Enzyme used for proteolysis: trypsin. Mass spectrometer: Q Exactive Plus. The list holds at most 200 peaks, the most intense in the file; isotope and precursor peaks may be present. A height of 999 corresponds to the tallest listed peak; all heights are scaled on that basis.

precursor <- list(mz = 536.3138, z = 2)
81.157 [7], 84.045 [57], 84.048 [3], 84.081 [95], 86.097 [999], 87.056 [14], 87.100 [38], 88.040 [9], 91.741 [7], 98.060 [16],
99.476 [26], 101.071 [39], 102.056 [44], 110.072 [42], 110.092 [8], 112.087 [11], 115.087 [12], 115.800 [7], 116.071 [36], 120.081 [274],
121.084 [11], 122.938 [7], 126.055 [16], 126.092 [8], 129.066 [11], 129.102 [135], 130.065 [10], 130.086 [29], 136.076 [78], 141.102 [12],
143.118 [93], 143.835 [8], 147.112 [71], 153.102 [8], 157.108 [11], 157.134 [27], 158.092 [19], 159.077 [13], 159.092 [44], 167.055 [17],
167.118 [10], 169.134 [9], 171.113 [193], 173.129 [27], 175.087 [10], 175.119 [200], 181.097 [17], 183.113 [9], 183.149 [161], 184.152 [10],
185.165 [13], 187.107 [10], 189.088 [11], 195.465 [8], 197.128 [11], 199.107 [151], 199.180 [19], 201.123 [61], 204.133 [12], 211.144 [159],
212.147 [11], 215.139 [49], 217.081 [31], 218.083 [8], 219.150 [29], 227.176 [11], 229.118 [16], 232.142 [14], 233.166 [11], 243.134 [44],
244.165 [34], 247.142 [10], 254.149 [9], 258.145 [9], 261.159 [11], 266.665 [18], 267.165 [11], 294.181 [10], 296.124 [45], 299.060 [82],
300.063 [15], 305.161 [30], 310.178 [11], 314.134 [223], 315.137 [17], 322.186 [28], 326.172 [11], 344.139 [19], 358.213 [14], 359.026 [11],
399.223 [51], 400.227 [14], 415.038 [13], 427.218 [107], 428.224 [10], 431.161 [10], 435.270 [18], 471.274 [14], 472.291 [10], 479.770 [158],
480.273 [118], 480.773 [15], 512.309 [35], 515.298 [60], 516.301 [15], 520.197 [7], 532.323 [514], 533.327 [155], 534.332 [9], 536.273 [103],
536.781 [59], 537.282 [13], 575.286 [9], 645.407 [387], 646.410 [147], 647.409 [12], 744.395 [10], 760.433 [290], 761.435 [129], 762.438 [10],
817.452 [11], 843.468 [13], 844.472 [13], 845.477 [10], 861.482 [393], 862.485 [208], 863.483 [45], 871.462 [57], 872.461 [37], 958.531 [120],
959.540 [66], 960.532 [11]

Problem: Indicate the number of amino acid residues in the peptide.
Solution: The peptide is 9 residues long.

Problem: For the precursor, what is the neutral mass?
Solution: 1070.613 Da; that is (m/z − 1.00728) times 2.

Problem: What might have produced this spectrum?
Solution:
1. LPTDLPLFR	0.99

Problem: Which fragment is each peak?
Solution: imm(L/I) 86.097, imm(L/I) isotope 87.100, imm(D) 88.040, imm(R-NH3) 112.087, imm(F) 120.081, imm(F) isotope 121.084, y1-H2O 157.108, y1-NH3 158.092, int. PT-CO 171.113, y1 175.119, int. PT-H2O 181.097, a2 183.149, a2 isotope 184.152, int. TD-CO 189.088, int. PT 199.107, int. DL-CO 201.123, b2 211.144, b2 isotope 212.147, int. TD 217.081, int. TD isotope 218.083, int. DL 229.118, int. LF-CO 233.166, int. LF 261.159, y4^2+ 266.665, y4^2+ isotope 267.165, b3-H2O 294.181, int. PTD-H2O 296.124, y2-NH3 305.161, int. PTD 314.134, int. PTD isotope 315.137, y2 322.186, int. DLP 326.172, int. PLF 358.213, a4 399.223, a4 isotope 400.227, b4 427.218, b4 isotope 428.224, y3 435.270, y8^2+ 479.770, y8^2+ isotope 480.273, y8^2+ 2nd isotope 480.773, y4-NH3 515.298, y4-NH3 isotope 516.301, y4 532.323, y4 isotope 533.327, y4 2nd isotope 534.332, y5 645.407, y5 isotope 646.410, y5 2nd isotope 647.409, y6 760.433, y6 isotope 761.435, y6 2nd isotope 762.438, y7-H2O 843.468, y7-H2O isotope 844.472, y7-H2O 2nd isotope 845.477, y7 861.482, y7 isotope 862.485, y7 2nd isotope 863.483, y8 958.531, y8 isotope 959.540

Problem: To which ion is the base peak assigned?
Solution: At m/z 86.097 the ion is imm(L/I), which denotes the immonium ion of leucine or isoleucine.